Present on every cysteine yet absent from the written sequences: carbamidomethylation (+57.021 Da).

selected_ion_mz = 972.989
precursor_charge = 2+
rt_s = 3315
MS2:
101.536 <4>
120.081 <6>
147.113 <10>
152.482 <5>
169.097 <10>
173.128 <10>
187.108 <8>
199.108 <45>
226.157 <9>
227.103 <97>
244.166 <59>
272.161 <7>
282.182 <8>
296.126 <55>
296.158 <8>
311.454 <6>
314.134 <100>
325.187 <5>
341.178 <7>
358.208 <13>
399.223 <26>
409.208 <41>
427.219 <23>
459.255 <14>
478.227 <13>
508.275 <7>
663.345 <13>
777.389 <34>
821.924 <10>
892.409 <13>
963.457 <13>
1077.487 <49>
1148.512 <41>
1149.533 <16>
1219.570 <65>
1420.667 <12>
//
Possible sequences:
#1 VSIPESIAANADNGFTNPK, near certain
Elemental formula: C84H133N23O30
Theoretical neutral mass: 1943.9589 Da
Cleavages seen: 11 of 18
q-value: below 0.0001
Precursor neutral mass: 1943.963 Da
Order taken from the database: V1-S2, I3-I7, G14-F15
Interpreted peaks: 314.134: int(PES), 227.103: int(PE), 1219.570: y12, 244.166: y2, 296.126: int(PES-18), 1077.487: y10, 199.108: int(PE-28), 777.389: y7, 427.219: int(SIPE), 459.255: y4, 663.345: y6, 892.409: y8, 963.457: y9, 358.208: y3, 147.113: y1, 169.097: b2-18, 226.157: y2-18, 187.108: b2, 282.182: b3-18, 508.275: b5-18, 272.161: int(SIA), 341.178: y3-17, 120.081: immonium F

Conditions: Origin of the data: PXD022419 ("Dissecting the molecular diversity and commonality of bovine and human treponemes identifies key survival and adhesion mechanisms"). Experimental condition: material: cell pellet. Peptides were generated by digestion with trypsin. Instrument | Q Exactive.